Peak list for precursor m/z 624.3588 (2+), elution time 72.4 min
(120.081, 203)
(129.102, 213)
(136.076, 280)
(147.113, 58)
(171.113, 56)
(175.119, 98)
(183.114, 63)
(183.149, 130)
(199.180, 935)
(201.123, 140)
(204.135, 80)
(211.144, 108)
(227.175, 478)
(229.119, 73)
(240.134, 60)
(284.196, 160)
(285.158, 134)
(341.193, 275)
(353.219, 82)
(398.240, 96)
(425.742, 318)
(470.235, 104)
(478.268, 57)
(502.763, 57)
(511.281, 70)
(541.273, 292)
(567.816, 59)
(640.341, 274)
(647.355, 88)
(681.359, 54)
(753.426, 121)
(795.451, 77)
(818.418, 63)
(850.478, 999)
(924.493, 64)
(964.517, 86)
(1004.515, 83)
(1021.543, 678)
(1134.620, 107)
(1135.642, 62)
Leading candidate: ILGNPLVAEHGK (confidence 0.99)
Modifications: none
Formula: C56H94N16O16
Mass error: -0.3 ppm
Termini: one end was not made by the enzyme
Residues whose order the peaks leave open: none
Identified fragments:
147.113,y(1)
204.135,y(2)
341.193,y(3)
470.235,y(4)
541.273,y(5)
640.341,y(6)
753.426,y(7)
850.478,y(8)
425.742,y(8)²⁺
964.517,y(9)
1021.543,y(10)
1134.620,y(11)
567.816,y(11)²⁺
227.175,b(2)
284.196,b(3)
398.240,b(4)
129.102,y(1)-H2O
1004.515,y(10)-NH3
502.763,y(10)-NH3²⁺
478.268,b(5)-NH3
199.180,a(2)
171.113,internal LG
183.149,internal PL-CO
211.144,internal PL
285.158,internal LGN
647.355,internal PLVAEH

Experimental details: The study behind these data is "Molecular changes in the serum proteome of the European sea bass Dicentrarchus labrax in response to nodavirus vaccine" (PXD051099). Source species: Dicentrarchus labrax. Conditions of this sample: material: blood serum. Digestion was done with trypsin. MS used: Orbitrap Exploris 480.